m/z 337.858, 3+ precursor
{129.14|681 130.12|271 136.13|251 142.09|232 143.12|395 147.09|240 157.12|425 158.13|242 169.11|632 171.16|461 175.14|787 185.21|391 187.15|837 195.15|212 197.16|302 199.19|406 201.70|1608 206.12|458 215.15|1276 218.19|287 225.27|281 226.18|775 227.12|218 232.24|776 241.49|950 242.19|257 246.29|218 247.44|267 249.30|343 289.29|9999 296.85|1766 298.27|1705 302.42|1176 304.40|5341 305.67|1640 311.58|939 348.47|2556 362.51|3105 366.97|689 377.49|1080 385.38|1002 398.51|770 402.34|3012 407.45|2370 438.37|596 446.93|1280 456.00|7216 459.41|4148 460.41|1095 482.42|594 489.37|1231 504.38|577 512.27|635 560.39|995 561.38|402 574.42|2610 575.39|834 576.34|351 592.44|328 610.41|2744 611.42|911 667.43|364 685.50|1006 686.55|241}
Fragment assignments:
- 175.14: y1 +R
- 232.24: y2 +G
- 289.29: y3 +G
- 402.34: y4 +L
- 201.70: y4 2+
- 685.50: y7 +PGE
- 407.45: y8 2+ +K
- 456.00: y9 2+ +P
- 304.40: y9 3+
- 199.19: b2 +TP
- 241.49: b5 2+ +KPG
- 610.41: b6 +E
- 305.67: b6 2+
- 362.51: b7 2+ +L
- 215.15: y2-NH3
- 385.38: y4-NH3
- 296.85: b6-H2O 2+
- 171.16: a2
- 611.42: b6 isotope
- 686.55: y7 isotope
Best match: TPKPGELGGR (very strong, 99%)
Formula: C43H74N14O14
Intensity explained: 58%
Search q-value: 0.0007
Protein match: Peptide-N(4)-(N-acetyl-beta-glucosaminyl)asparagine amidase (NGLY1, Q96IV0)
Neutral mass: 1010.552 Da
Order not shown by the fragments: P4-G5

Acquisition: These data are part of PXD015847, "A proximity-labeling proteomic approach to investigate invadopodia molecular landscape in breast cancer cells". Species: Homo sapiens. BioID proximity biotinylation was used to map the in-cell neighbours of the invadopodia protein Tks5 in MDA-MB-231 breast cancer cells seeded on gelatin. Biotinylated proteins captured from cells expressing full-length Tks5-BirA*, PX-domain-deleted Tks5-BirA* (short form, not localized to invadopodia) or BirA* alone were compared by label-free quantification, with biological duplicates each injected three times. Experimental condition: strain: MDA-MB-231; material: cells; extract: avidin pulldown of biotinylated proteins. Protein cleavage by trypsin. Spectra were acquired on LTQ Orbitrap Velos. MS2 resolution: low (0.5 m/z tolerance).